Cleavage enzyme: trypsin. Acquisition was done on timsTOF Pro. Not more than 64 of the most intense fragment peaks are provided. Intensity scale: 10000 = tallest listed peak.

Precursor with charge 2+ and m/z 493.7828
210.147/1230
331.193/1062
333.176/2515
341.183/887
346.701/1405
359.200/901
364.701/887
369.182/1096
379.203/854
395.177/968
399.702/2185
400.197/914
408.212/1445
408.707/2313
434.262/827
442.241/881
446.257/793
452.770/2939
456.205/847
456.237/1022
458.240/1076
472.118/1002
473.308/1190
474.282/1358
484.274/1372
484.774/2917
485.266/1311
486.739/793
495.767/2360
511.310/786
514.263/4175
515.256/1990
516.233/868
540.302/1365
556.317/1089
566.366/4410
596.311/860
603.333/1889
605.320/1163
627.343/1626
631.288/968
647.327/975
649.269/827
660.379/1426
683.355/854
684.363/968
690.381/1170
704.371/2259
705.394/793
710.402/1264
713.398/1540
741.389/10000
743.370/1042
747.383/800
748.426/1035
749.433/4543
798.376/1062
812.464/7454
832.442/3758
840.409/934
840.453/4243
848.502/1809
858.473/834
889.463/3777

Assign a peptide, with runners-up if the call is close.
IREDLGGVK
Confidence: 98%

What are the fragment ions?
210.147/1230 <unassigned>
331.193/1062 <unassigned>
333.176/2515 <unassigned>
341.183/887 <unassigned>
346.701/1405 <unassigned>
359.200/901 <y7²⁺>
364.701/887 <unassigned>
369.182/1096 <unassigned>
379.203/854 <unassigned>
395.177/968 <unassigned>
399.702/2185 <unassigned>
400.197/914 <unassigned>
408.212/1445 <unassigned>
408.707/2313 <unassigned>
434.262/827 <unassigned>
442.241/881 <unassigned>
446.257/793 <unassigned>
452.770/2939 <unassigned>
456.205/847 <unassigned>
456.237/1022 <unassigned>
458.240/1076 <unassigned>
472.118/1002 <unassigned>
473.308/1190 <y5>
474.282/1358 <unassigned>
484.274/1372 <unassigned>
484.774/2917 <precursor-H2O²⁺>
485.266/1311 <precursor-NH3²⁺>
486.739/793 <unassigned>
495.767/2360 <unassigned>
511.310/786 <unassigned>
514.263/4175 <b4>
515.256/1990 <unassigned>
516.233/868 <unassigned>
540.302/1365 <unassigned>
556.317/1089 <unassigned>
566.366/4410 <unassigned>
596.311/860 <unassigned>
603.333/1889 <unassigned>
605.320/1163 <unassigned>
627.343/1626 <b5>
631.288/968 <unassigned>
647.327/975 <unassigned>
649.269/827 <unassigned>
660.379/1426 <unassigned>
683.355/854 <unassigned>
684.363/968 <b6>
690.381/1170 <unassigned>
704.371/2259 <unassigned>
705.394/793 <unassigned>
710.402/1264 <unassigned>
713.398/1540 <a7>
741.389/10000 <b7>
743.370/1042 <unassigned>
747.383/800 <unassigned>
748.426/1035 <unassigned>
749.433/4543 <unassigned>
798.376/1062 <unassigned>
812.464/7454 <a8>
832.442/3758 <unassigned>
840.409/934 <unassigned>
840.453/4243 <b8>
848.502/1809 <unassigned>
858.473/834 <unassigned>
889.463/3777 <unassigned>

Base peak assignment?
The ion b7 gives the peak at m/z 741.389; it corresponds to the first 7 residues (IREDLGG), charge 1+.

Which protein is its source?
Flavodoxin (CE91St7_23810, A0A076J6F5), residues 22 to 30.

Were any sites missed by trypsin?
1 altogether: after R2.